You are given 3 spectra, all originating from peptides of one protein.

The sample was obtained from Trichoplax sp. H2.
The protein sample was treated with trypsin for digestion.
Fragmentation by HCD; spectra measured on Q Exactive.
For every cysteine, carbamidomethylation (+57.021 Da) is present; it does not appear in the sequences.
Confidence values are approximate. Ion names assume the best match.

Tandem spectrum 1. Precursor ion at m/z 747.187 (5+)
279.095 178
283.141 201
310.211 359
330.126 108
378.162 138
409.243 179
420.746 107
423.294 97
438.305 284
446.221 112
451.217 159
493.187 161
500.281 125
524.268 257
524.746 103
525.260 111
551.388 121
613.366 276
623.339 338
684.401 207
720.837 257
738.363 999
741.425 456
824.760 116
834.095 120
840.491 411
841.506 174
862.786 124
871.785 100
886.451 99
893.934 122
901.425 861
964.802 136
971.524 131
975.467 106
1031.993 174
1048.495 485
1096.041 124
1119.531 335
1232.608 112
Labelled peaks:
- y3+ +YVK, 409.243
- y4+ +D, 524.268
- y5+ +V, 623.339
- y6+ +D, 738.363
- y7+ +Y, 901.425
- y7++, 451.217
- y8+ +F, 1048.495
- y8++, 524.746
- y9+ +A, 1119.531
- y10+ +I, 1232.608
- y24+++, 964.802
- b5+, 500.281
- b6+ +L, 613.366
- b7+ +A, 684.401
- b8+ +G, 741.425
- b9+ +V, 840.491
- b9++, 420.746
- b10+ +M, 971.524
- b17++, 893.934
- b19++ +FE, 1031.993
- b20++ +K, 1096.041
- b23+++ +PLV, 834.095
- b24+++ +I, 871.785
- int. YD, 279.095
- int. PLV, 310.211
- int. DVD, 330.126
- int. YDV, 378.162
- int. PLVI, 423.294
- int. KPLV, 438.305
- int. YDVD, 493.187
Call: KNSLGLAGVMTDNNKDQFEKPLVIAFYDVDYVK
How sure: 99%

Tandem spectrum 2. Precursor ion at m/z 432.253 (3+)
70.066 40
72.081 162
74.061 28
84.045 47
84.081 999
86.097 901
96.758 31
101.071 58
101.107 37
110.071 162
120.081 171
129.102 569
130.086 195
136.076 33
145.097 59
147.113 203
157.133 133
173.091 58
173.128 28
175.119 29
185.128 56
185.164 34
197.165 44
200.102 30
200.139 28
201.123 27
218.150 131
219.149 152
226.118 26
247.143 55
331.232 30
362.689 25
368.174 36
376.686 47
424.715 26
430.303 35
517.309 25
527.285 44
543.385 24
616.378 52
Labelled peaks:
- y1+ +K, 147.113
- y1++, 74.061
- y2+ +A, 218.150
- y3+ +I, 331.232
- y4+ +V, 430.303
- y5+ +I, 543.385
- y10++, 527.285
- b7++, 376.686
- y1-H2O+, 129.102
- y1-NH3+, 130.086
- y2-H2O+, 200.139
- y2-NH3+, 201.123
- b7-NH3++, 368.174
- b8-NH3++, 424.715
- a1+, 101.107
- int. IA-CO, 157.133
- int. IA, 185.128
- V immonium, 72.081
- K-NH3 immonium, 84.081
- L/I immonium, 86.097
- H immonium, 110.071
Call: KLSGNDHIVIAK
How sure: 99%

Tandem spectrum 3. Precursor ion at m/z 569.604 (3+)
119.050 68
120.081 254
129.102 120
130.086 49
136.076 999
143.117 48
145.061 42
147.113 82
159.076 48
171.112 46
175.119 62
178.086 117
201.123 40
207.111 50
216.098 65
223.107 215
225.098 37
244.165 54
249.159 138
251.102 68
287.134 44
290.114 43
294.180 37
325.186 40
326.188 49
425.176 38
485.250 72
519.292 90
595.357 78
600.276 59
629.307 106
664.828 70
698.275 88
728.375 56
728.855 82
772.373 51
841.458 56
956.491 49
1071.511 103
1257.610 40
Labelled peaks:
- y1+ +R, 175.119
- y3+ +FY, 485.250
- y4+ +D, 600.276
- y5+ +K, 728.375
- y6+ +L, 841.458
- y7+ +D, 956.491
- y8+ +D, 1071.511
- y10+ +SV, 1257.610
- y10++, 629.307
- y11++ +A, 664.828
- y13++ +GA, 728.855
- y14++ +S, 772.373
- b2+ +YS, 251.102
- b3-H2O+, 290.114
- a2+, 223.107
- int. SG, 145.061
- int. AS, 159.076
- int. SGA, 216.098
- int. SGAA, 287.134
- F immonium, 120.081
- Y immonium, 136.076
Call: YSGAASVDDLKDFYR
How sure: 99%

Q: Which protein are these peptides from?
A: Protein disulfide-isomerase (TRIADDRAFT_63251, B3RSE4, Trichoplax adhaerens).

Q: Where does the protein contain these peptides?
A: YSGAASVDDLKDFYR (194-208), KNSLGLAGVMTDNNKDQFEKPLVIAFYDVDYVK (209-241), KLSGNDHIVIAK (388-399).

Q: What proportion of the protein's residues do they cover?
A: 60 of 465 residues covered (13%).